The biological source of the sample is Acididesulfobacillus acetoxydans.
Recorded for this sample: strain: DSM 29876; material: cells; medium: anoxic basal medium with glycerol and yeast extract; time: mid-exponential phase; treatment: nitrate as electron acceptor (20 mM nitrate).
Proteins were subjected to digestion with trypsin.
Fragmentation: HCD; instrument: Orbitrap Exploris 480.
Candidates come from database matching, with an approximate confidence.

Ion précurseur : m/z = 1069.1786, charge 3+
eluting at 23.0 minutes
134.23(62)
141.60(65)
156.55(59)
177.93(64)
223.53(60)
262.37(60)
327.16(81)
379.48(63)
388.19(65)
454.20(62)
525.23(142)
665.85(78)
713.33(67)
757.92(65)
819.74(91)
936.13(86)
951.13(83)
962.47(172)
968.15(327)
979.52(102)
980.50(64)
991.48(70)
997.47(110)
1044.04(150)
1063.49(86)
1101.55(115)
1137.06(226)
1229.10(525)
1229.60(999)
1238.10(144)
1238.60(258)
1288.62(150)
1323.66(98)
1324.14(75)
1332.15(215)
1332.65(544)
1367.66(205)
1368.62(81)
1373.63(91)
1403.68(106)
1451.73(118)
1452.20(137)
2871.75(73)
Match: ESSPAASTW[+15.9949]ADESQEVLAGTGERELGGNGRK (0.40); else other (0.60)
Labelled peaks: y23-17^2+ at 1229.60 | y25^2+ M+1 at 1332.65 | y23-18^2+ at 1229.10 | y23^2+ M+1 at 1238.60 | y22^2+ at 1137.06 | y25^2+ at 1332.15 | y26^2+ at 1367.66 | y20^2+ at 1044.04 | y24^2+ at 1288.62 | y23^2+ at 1238.10 | b6-18 at 525.23 | y28^2+ at 1451.73 | y21^2+ at 1101.55 | y19^2+ at 979.52 | precursor-17^3+ at 1063.49 | y13^2+ at 665.85 | b8-18 at 713.33 | y15^2+ at 757.92 | b5-18 at 454.20